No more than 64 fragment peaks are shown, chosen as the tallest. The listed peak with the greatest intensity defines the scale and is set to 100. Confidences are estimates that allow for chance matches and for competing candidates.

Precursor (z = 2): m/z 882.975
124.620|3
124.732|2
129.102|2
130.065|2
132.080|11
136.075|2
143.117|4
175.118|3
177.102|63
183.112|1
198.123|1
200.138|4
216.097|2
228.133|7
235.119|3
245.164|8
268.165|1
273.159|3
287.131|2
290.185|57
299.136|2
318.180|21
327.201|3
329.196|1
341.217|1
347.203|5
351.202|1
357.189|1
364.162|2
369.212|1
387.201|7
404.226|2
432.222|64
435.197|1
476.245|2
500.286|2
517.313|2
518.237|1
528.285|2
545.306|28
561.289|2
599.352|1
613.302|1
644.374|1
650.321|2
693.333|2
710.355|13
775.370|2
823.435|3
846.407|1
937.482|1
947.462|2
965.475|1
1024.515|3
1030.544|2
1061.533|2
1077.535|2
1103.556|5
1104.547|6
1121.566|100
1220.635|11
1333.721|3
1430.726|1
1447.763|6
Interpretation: [Carbamidomethyl]-FINLVPSNLPHEATR (prob. 0.65); alternatively anything else (prob. 0.35)
Neutral mass: 1763.935 Da
Interpreted peaks:
175.118	y1+
177.102	a1+
200.138	internal-IN-CO
228.133	internal-IN
235.119	internal-PH
290.185	a2+
299.136	internal-PSN
318.180	b2+
327.201	internal-NLV
329.196	y3-H2O+
341.217	internal-INL
347.203	y3+
364.162	internal-PHE
404.226	a3+
432.222	b3+
435.197	internal-PHEA
476.245	y4+
517.313	a4+
528.285	b4-NH3+
545.306	b4+
561.289	y10++
613.302	y5+
644.374	b5+
693.333	y6-NH3+
710.355	y6+
823.435	y7+
937.482	y8+
1024.515	y9+
1103.556	y10-H2O+
1104.547	y10-NH3+
1121.566	y10+
1220.635	y11+
1333.721	y12+
1430.726	y13-NH3+
1447.763	y13+

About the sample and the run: Enzyme used for proteolysis: trypsin. Fragmentation technique: HCD.